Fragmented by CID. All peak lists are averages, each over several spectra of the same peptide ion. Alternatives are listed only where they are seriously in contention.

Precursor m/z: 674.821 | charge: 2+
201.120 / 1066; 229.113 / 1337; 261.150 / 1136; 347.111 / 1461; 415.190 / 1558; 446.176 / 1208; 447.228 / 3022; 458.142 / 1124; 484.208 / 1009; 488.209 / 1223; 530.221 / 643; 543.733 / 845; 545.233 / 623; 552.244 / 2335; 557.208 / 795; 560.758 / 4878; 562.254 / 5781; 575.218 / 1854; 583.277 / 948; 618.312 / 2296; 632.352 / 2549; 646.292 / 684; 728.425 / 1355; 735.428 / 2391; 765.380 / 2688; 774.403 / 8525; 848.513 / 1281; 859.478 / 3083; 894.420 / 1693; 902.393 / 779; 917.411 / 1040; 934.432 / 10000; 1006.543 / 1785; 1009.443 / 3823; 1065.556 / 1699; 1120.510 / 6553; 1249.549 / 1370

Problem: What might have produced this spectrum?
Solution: VEWC[Carbamidomethyl]VLDWNK
Confidence: 0.99
Alternative assignments: -

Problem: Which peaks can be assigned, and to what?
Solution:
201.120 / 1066 [a2+]; 229.113 / 1337 [b2+]; 261.150 / 1136 [y2+]; 347.111 / 1461 [WC[Carbamidomethyl] internal]; 415.190 / 1558 [b3+]; 446.176 / 1208 [WC[Carbamidomethyl]V internal]; 447.228 / 3022 [y3+]; 458.142 / 1124 [?]; 484.208 / 1009 [?]; 488.209 / 1223 [C[Carbamidomethyl]VLD internal]; 530.221 / 643 [?]; 543.733 / 845 [?]; 545.233 / 623 [y4-NH3+]; 552.244 / 2335 [y8-NH3++]; 557.208 / 795 [b4-H2O+]; 560.758 / 4878 [y8++]; 562.254 / 5781 [y4+]; 575.218 / 1854 [b4+]; 583.277 / 948 [?]; 618.312 / 2296 [?]; 632.352 / 2549 [?]; 646.292 / 684 [?]; 728.425 / 1355 [?]; 735.428 / 2391 [?]; 765.380 / 2688 [?]; 774.403 / 8525 [y6+]; 848.513 / 1281 [?]; 859.478 / 3083 [?]; 894.420 / 1693 [?]; 902.393 / 779 [b7+]; 917.411 / 1040 [y7-NH3+]; 934.432 / 10000 [y7+]; 1006.543 / 1785 [?]; 1009.443 / 3823 [?]; 1065.556 / 1699 [?]; 1120.510 / 6553 [y8+]; 1249.549 / 1370 [y9+]

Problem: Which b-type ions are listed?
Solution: b2, b3, b4 and b7.